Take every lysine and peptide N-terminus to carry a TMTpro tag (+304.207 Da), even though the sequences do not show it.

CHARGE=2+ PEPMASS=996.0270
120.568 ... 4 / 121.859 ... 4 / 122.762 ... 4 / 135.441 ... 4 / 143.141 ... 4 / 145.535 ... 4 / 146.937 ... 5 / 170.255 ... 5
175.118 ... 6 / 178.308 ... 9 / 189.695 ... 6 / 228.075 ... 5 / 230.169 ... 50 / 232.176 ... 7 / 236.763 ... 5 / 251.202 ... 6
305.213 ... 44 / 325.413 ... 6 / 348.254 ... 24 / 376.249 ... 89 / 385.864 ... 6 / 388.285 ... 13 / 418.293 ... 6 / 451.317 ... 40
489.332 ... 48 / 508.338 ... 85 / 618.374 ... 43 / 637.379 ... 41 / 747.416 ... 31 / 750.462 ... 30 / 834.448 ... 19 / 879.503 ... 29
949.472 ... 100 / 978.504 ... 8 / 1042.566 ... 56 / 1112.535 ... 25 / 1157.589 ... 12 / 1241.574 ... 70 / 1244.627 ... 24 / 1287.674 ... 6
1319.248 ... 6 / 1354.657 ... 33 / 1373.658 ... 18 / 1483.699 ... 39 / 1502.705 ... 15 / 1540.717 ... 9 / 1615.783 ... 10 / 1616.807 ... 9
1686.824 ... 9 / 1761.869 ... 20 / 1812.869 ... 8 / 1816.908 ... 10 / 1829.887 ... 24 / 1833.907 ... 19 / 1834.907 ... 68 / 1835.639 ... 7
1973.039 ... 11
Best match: ALEESN(+0.98)YELEGK
Confidence: near certain, 99%
Modifications: deamidation on N6
Share of listed intensity explained: 72%
Bond coverage: 11 of 11
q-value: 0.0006
Measured neutral mass: 1990.039 Da
Residues whose order the peaks leave open: none
Matched peaks: whole tag 305.213, a1 348.254, b1 376.249, y1 451.317, b2 489.332, y2 508.338, b3 618.374, y3 637.379, b4 747.416, y4 750.462, b5 834.448, y5 879.503, b6 949.472, y6 1042.566, b7 1112.535, y7 1157.589, b8 1241.574, y8 1244.627, b9 1354.657, y9 1373.658, b10 1483.699, y10 1502.705, b11 1540.717, y11 1615.783

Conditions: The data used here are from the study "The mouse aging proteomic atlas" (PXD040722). The biological material was derived from Mus musculus. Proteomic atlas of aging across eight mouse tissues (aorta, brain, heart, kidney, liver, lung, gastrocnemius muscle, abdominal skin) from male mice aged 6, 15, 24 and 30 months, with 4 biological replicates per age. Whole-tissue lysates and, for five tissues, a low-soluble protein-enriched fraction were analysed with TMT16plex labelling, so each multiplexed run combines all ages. The protease here was trypsin. Spectrometer: Orbitrap Fusion Lumos.